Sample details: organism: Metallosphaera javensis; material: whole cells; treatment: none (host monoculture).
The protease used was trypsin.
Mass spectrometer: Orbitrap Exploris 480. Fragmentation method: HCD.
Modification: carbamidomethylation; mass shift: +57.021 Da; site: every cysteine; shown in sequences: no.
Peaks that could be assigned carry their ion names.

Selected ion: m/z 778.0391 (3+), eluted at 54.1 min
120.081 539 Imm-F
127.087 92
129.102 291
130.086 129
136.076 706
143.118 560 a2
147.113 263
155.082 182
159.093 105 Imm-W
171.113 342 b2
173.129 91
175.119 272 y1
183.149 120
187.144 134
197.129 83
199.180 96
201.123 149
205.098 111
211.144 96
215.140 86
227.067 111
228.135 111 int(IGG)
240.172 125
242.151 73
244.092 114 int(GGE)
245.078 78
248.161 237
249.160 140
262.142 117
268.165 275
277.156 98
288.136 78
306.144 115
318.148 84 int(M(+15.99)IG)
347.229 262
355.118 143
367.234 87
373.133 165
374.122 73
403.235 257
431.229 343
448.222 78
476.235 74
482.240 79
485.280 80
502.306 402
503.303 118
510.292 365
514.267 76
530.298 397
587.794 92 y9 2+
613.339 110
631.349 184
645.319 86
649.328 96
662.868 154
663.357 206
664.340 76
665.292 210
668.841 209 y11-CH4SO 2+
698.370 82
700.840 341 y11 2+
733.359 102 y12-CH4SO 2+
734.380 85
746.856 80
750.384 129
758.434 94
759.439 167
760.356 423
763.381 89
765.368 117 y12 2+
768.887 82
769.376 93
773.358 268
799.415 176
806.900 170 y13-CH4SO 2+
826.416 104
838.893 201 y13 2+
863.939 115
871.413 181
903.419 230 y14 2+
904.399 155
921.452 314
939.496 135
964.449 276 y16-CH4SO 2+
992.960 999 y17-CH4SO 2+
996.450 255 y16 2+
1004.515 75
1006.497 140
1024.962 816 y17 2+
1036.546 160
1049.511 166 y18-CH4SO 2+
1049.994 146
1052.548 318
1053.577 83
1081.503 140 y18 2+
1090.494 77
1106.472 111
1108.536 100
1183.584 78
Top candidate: GLIGGEEFEPEERNPM(+15.99)IGWR
Confidence in the match: 90%
Alternative assignments: none close
PTMs: oxidation on M16
Formula: C102H154N28O33S
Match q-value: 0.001